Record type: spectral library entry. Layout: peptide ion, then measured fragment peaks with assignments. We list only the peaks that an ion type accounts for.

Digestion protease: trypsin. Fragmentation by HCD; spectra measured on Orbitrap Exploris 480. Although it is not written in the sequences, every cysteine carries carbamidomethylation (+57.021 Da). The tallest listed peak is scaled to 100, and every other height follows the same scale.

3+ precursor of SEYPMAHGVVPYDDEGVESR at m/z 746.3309
136.076	100	imm. Y
175.119	14	y1
195.088	7	internal HG
233.128	41	internal YP-CO
237.123	13	y4-NH3 2+
261.124	12	internal YP
262.151	20	y2
376.149	5	internal PYD
391.193	7	y3
437.194	5	internal PMAH
491.175	6	internal PYDD
494.217	9	internal PMAHG
535.230	6	y9 2+
547.284	23	y5
583.751	45	y10 2+
633.291	7	y11 2+
658.310	5	y6-H2O
676.327	31	y6
774.322	5	y7-NH3
791.353	33	y7
888.373	4	y8-H2O
889.359	6	y8-NH3
906.379	87	y8
944.430	10	a9
972.424	37	b9
1069.443	44	y9
1071.489	42	b10
1148.486	4	y10-H2O
1166.496	62	y10
1265.567	8	y11
How sure: 99%

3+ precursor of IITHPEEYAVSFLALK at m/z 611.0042
120.081	40	imm. F
129.102	25	y1-H2O
130.087	12	y1-NH3
136.076	100	imm. Y
147.113	24	y1
199.180	37	a2
227.177	10	b2
260.198	20	y2
331.234	21	y3
444.317	21	y4
465.281	18	b4
591.385	21	y5
678.419	71	y6
777.489	28	y7
820.421	50	b7
848.524	14	y8
983.479	30	b8
1054.516	36	b9
1366.718	18	y12
How sure: 99%

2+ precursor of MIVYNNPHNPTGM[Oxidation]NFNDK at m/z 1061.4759
129.102	14	y1-H2O
136.076	11	imm. Y
147.113	16	y1
217.137	92	a2
235.118	12	internal PH
245.132	100	b2
262.141	17	y2
263.139	10	internal VY
278.114	15	internal YN
344.200	52	b3
349.161	15	internal NPH
376.181	24	y3
392.155	11	internal YNN
523.254	13	y4
621.308	9	b5
637.292	13	y5
694.303	16	y12 2+
718.328	10	b6-NH3
735.348	14	b6
777.349	12	y7-CH4SO
841.349	12	y7
857.880	9	y15-CH4SO 2+
889.882	9	y15 2+
890.379	11	y15 2+ M+1
952.437	12	b8-NH3
969.459	17	b8
975.452	60	y9-CH4SO
1022.432	10	y9-NH3
1029.478	21	precursor-CH4SO 2+
1039.452	68	y9
1052.967	10	precursor-NH3 2+
1055.509	12	a9
1066.484	10	b9-NH3
1083.502	29	b9
1089.491	25	y10-CH4SO
1153.488	26	y10
1226.552	12	y11-CH4SO
1290.549	13	y11
1323.606	38	y12-CH4SO
1387.608	38	y12
1551.691	9	y14-CH4SO
How sure: 99%

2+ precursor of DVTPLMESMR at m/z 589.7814
171.113	6	internal TP-CO
173.128	4	internal VT-CO
175.119	11	y1
181.097	2	internal TP-H2O
183.149	23	internal PL-CO
187.108	82	a2
199.108	5	internal TP
201.123	2	internal VT
211.144	13	internal PL
215.103	46	b2
294.182	3	internal TPL-H2O
298.137	2	b3-H2O
312.192	2	internal TPL
316.150	11	b3
342.183	2	internal PLM
376.162	2	y3-NH3
393.191	10	y3
432.209	29	y7 2+
471.225	3	internal PLME
473.727	2	y8-H2O 2+
482.733	8	y8 2+
522.234	16	y4
653.274	51	y5
766.358	38	y6
845.398	2	y7-H2O
846.384	5	y7-NH3
863.411	100	y7
964.456	19	y8
How sure: 99%

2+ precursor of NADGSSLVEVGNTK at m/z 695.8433
127.050	4	internal GS-H2O
129.102	8	y1-H2O
130.086	4	y1-NH3
145.061	11	internal GS
147.113	9	y1
158.092	100	a2
169.061	5	b2-NH3
173.055	3	internal DG
186.087	36	b2
201.124	4	internal SL
229.118	4	internal VE
242.077	5	internal DGS-H2O
248.161	9	y2
260.087	4	internal DGS
341.109	4	b4-NH3
345.177	3	y3-NH3
358.133	4	b4
362.203	8	y3
402.199	5	y4-NH3
419.225	46	y4
428.139	4	b5-NH3
518.293	38	y5
629.324	12	y6-H2O
638.822	3	y13 2+
647.336	55	y6
728.399	3	y7-H2O
746.404	57	y7
859.488	25	y8
946.520	29	y9
1033.550	23	y10
1090.573	21	y11
1187.594	8	y12-H2O
1188.581	9	y12-NH3
1205.600	60	y12
How sure: 99%

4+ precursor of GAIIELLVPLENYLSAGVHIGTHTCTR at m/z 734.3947
136.076	35	imm. Y
175.120	8	y1
183.149	63	internal PL-CO
197.128	17	internal VP
199.181	23	internal II-CO
211.144	38	internal PL
215.139	16	internal IE-CO
227.175	33	internal II
242.150	71	b3
243.133	62	internal IE
310.213	9	internal LVP
327.240	11	a4
338.206	11	internal IIE-H2O
340.186	29	internal PLE
355.234	21	b4
356.218	60	internal IIE
439.255	8	internal VPLE
454.231	15	internal PLEN
469.302	11	internal IIEL
484.277	37	b5
537.245	9	y4
541.760	30	y9 2+
569.367	13	a6
591.301	17	y10 2+
597.361	40	b6
617.293	20	internal PLENY
619.807	17	y11 2+
655.325	21	y12 2+
674.305	13	y5
698.842	71	y13 2+
709.354	77	y19 3+
742.374	15	y20 3+
755.383	54	y14 2+
775.347	12	y6
809.514	9	b8
832.374	90	y7
836.909	23	y15 2+
893.936	40	y16 2+
945.457	40	y8
949.454	12	y17-H2O 2+
958.457	56	y17 2+
1015.000	29	y18 2+
1063.531	100	y19 2+
1082.517	40	y9
1181.591	13	y10
1238.606	16	y11
1309.654	13	y12
1396.677	25	y13
How sure: 99%